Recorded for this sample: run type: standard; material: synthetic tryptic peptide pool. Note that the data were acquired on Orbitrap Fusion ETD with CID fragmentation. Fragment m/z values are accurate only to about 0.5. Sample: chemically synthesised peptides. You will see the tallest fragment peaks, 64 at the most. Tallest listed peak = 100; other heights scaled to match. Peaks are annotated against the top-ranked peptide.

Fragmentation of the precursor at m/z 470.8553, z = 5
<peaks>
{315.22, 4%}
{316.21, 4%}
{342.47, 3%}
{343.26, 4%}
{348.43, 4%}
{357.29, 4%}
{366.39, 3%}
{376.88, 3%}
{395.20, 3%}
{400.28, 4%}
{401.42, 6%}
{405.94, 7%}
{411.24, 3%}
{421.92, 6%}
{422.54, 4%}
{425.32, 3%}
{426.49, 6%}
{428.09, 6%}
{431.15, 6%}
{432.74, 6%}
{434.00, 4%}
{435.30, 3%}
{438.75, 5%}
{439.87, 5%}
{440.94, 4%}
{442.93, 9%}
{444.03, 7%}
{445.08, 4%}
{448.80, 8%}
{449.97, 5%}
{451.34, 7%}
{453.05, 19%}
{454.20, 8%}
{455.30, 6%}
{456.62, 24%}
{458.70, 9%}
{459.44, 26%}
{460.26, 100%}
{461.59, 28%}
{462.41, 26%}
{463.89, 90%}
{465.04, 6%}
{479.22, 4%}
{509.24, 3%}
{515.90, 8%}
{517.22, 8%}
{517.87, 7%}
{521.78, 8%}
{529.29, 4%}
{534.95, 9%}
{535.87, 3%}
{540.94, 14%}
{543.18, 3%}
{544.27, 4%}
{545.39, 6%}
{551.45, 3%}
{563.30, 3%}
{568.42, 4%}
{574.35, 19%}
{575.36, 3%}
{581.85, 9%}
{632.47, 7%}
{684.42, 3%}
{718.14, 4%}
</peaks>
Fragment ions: 425.32 -> y3, 684.42 -> y6, 517.22 -> y9^2, 581.85 -> y10^2, 460.26 -> y12^3, 540.94 -> y15^3, 574.35 -> y16^3, 343.26 -> b3
Matches:
1) LKTLSSTGQGNTEVIHTGTLHR, probability 0.99
Modified residues: none; Molecular formula: C99H168N32O34; Calculated mass: 2349.2401 Da; Error: +0.0 ppm; Explained intensity: 26%; Precursor neutral mass: 2349.240 Da; Cleavage: one end was not made by the enzyme; Order taken from the database: L1-T3, L4-S6, G8-G10, N11-T12, V14-H16, T17-T19, L20-R22